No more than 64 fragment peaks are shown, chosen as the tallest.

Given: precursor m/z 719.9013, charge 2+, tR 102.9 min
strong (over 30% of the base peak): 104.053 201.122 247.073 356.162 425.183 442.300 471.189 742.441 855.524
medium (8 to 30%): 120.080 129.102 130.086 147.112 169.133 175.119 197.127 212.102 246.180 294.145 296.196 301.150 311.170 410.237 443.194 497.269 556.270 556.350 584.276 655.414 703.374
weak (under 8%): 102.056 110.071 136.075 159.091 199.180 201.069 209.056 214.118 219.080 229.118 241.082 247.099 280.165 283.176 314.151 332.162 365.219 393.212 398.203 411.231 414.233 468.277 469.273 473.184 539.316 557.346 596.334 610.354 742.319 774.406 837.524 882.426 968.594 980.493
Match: (pyro)-QLMDILSVNPVVK [almost certain]
Formula: C65H111N15O19S
Precursor mass error: -1.5 ppm
Intensity explained: 71%
Bond coverage: 8 of 12
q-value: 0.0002
Protein match: Uncharacterized protein (NITMOv2_2063, A0A0K2GC07)
Organism: Nitrospira moscoviensis
Observed mass: 1437.788 Da
Order not shown by the fragments: Q1-M3, V8-N9, P10-V11
Marked peaks: 471.189 = b4; 247.073 = int MD; 442.300 = y4; 356.162 = b3; 742.441 = y7; 104.053 = M immonium; 855.524 = y8; 201.122 = int LS; 197.127 = a2; 246.180 = y2; 311.170 = int VNP; 147.112 = y1; 584.276 = b5; 296.196 = int PVV; 443.194 = a4; 655.414 = y6; 130.086 = y1-NH3; 301.150 = int SVN; 129.102 = y1-H2O; 410.237 = int VNPV; 212.102 = int NP; 219.080 = int MD-CO; 398.203 = int SVNP; 539.316 = y5-NH3; 414.233 = int LSVN; 214.118 = int VN; 229.118 = int DI; 837.524 = y8-H2O

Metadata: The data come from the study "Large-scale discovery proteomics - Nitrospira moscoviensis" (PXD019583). Origin (species): Nitrospira moscoviensis. Experimental condition: run type: fraction series; strain: M-1; genome: NZ_CP011801.1; material: cells; medium: NOB mineral salts medium with nitrite; setting: membrane bioreactor, steady state; extract: soluble protein fraction, high pH reversed-phase fractionated; fraction: high pH fraction 7. Digest: trypsin. Tandem mass spectra were obtained on Q Exactive.